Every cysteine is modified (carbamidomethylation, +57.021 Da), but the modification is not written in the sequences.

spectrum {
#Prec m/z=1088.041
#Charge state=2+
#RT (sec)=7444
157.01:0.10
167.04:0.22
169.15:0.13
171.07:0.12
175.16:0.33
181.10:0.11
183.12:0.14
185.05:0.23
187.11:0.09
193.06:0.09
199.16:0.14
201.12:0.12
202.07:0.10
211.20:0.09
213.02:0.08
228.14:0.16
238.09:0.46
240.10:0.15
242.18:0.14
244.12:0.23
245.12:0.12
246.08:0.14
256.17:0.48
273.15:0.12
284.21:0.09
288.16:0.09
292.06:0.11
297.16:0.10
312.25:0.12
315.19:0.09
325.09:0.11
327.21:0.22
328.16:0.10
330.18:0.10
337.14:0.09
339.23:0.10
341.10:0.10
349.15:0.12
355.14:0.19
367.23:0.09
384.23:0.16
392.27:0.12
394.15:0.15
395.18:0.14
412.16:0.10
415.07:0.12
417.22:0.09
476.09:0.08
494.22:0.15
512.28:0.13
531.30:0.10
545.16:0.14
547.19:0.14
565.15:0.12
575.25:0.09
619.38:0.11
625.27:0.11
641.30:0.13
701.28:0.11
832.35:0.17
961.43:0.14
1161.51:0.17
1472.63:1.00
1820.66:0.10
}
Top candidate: PSAVGYQPTLAEEMGVLQER (99%)
Cleavages seen: 12 of 19
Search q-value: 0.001
Protein match: ATP synthase subunit beta (atpD, P0ABB6)
Residues: 263-282
Organism: Escherichia coli
Neutral mass: 2174.067 Da
Peptide ends: one end was not made by the enzyme
Residues the ladder does not order: P1-S2, P8-L10, A11-E12, G15-V16, L17-E19
Fragment ions: 157.01 a2 | 167.04 b2-H2O | 175.16 y1 | 185.05 b2 | 228.14 a3 | 238.09 b3-H2O | 256.17 b3 | 327.21 a4 | 337.14 b4-H2O | 355.14 b4 | 384.23 a5 | 394.15 b5-H2O | 412.16 b5 | 415.07 y3-NH3 | 545.16 y4 | 547.19 a6 | 575.25 b6 | 701.28 y6 | 832.35 y7 | 961.43 y8 | 1161.51 y10 | 1472.63 y13

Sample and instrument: The specimen is from Escherichia coli. Conditions of this sample: material: cells. Protease for the digest: trypsin. Instrument: Orbitrap Fusion Lumos. Fragment m/z values are accurate only to about 0.5.